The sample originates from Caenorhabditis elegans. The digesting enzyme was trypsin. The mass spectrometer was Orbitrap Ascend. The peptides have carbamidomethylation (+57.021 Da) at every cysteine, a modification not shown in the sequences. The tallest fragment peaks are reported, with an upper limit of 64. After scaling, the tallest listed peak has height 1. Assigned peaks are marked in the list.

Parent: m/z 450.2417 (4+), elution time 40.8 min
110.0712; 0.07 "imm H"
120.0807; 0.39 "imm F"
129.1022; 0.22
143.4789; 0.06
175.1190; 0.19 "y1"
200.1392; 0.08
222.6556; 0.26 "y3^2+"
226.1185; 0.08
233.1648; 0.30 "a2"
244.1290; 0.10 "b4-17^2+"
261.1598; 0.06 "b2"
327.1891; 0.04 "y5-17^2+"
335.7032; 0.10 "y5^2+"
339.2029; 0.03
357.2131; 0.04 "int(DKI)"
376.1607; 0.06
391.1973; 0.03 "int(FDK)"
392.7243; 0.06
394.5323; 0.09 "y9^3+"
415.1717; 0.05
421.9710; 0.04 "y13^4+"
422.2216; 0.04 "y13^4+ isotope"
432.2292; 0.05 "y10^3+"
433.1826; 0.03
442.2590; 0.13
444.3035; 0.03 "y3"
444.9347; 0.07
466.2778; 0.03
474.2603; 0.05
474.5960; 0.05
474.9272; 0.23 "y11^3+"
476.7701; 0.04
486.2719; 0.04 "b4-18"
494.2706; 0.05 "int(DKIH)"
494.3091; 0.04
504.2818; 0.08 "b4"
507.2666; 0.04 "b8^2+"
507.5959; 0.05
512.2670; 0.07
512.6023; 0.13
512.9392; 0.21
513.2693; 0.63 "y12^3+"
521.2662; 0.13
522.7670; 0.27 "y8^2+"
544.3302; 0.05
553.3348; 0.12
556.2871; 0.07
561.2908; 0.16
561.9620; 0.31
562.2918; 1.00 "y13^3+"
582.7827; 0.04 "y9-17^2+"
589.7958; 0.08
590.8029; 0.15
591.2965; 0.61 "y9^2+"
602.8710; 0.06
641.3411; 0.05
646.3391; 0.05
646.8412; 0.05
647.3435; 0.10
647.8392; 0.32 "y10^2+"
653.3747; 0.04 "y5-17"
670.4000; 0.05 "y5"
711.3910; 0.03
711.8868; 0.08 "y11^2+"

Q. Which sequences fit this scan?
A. LFDKIHCVN[Deamidated]PEIRR
How sure: 0.85
Other contenders: something else (confidence 0.15)